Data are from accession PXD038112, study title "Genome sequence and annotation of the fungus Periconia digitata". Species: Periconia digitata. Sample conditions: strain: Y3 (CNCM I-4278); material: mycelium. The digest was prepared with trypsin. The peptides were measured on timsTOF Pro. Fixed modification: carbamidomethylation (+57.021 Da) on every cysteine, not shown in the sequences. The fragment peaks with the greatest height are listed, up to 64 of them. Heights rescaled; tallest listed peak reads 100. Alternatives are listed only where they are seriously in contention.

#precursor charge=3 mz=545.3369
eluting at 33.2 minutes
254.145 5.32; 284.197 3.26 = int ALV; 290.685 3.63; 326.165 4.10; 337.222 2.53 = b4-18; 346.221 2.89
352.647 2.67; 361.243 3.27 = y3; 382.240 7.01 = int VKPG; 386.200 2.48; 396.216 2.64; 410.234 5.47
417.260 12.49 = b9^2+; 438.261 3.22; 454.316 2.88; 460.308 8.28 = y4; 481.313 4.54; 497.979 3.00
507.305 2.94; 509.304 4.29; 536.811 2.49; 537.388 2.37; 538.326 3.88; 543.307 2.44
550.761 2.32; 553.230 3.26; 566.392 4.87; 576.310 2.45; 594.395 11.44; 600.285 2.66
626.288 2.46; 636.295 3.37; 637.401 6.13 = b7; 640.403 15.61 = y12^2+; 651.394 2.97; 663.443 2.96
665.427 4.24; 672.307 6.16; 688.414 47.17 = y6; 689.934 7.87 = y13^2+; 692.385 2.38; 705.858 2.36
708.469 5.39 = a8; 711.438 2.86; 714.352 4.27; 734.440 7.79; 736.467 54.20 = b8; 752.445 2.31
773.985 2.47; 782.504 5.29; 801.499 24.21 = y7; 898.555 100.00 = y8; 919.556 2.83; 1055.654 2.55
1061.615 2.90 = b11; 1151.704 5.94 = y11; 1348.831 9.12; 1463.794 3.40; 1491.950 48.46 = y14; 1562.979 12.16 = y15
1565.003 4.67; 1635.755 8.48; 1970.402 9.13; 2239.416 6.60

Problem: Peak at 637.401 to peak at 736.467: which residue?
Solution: The separation is 99.066, consistent with valine (V) at residue mass 99.068.

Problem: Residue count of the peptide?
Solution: Peptide length = 16 residues.

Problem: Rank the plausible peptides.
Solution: AALVKPGVPLDIVLTK
Est. probability: 99%

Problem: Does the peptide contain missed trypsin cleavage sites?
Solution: Missed cleavages: none.

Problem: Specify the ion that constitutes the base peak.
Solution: The signal at m/z 898.555 is annotated y8: the last 8 residues (PLDIVLTK), charge 1+.

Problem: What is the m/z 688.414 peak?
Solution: The identity of the m/z 688.414 peak is y6: the last 6 residues (DIVLTK), charge 1+.

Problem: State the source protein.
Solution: Uncharacterized protein (PDIGIT_LOCUS9452, A0A9W4UIK0), residues 46 to 61.